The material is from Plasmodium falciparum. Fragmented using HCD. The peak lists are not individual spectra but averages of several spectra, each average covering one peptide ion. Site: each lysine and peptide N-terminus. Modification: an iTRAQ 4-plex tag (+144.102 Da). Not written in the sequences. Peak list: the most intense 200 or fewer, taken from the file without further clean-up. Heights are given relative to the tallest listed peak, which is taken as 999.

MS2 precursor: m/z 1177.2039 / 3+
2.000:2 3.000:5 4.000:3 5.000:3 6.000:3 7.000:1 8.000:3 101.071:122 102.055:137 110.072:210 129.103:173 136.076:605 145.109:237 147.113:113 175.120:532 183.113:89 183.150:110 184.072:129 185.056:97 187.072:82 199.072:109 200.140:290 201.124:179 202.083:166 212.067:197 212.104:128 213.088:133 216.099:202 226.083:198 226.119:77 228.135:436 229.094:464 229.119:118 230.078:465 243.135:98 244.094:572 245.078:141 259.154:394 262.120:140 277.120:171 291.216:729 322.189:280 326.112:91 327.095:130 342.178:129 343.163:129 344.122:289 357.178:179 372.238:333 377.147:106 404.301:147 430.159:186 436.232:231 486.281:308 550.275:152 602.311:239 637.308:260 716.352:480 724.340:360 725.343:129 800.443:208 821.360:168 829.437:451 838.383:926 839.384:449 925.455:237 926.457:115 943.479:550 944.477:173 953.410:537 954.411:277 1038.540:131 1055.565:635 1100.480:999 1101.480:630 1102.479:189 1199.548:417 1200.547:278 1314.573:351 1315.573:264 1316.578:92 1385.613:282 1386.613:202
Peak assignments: y1 at 175.120, y2 at 322.189, y3 at 436.232, y4 at 550.275, y5 at 637.308, y6 at 724.340, y7 at 838.383, y8 at 953.410, y9 at 1100.480, y10 at 1199.548, y11 at 1314.573, y12 at 1385.613, b1 at 259.154, b2 at 372.238, b3 at 486.281, b8 at 1055.565, y7-NH3 at 821.360, b7-NH3 at 925.455, b8-NH3 at 1038.540, internal NS-H2O at 184.072, internal AD at 187.072, internal IN-CO at 200.140, internal NS at 202.083, internal NE-CO at 216.099, internal NE-H2O at 226.083, internal IN at 228.135, internal NN at 229.094, internal ND at 230.078, internal EI at 243.135, internal NE at 244.094, internal NF at 262.120, internal FE at 277.120, internal NIN at 342.178, internal IND at 343.163, internal NDN at 344.122, internal EIN at 357.178, internal DNF at 377.147, internal NEAD at 430.159, imm E at 102.055, whole tag at 145.109, y6 isotope at 725.343, y7 isotope at 839.384, b7-NH3 isotope at 926.457, y8 isotope at 954.411, y9 isotope at 1101.480, y9 2nd isotope at 1102.479, y10 isotope at 1200.547, y11 isotope at 1315.573, y11 2nd isotope at 1316.578, y12 isotope at 1386.613
Possible identities:
* NINDNININNDNFEINEADVFDNSSNNFR (confidence 0.99)
Mods: only the fixed ones | Chemical formula: C145[13C]3H221N44[15N]O56 | Calculated monoisotopic mass: 3528.5900 Da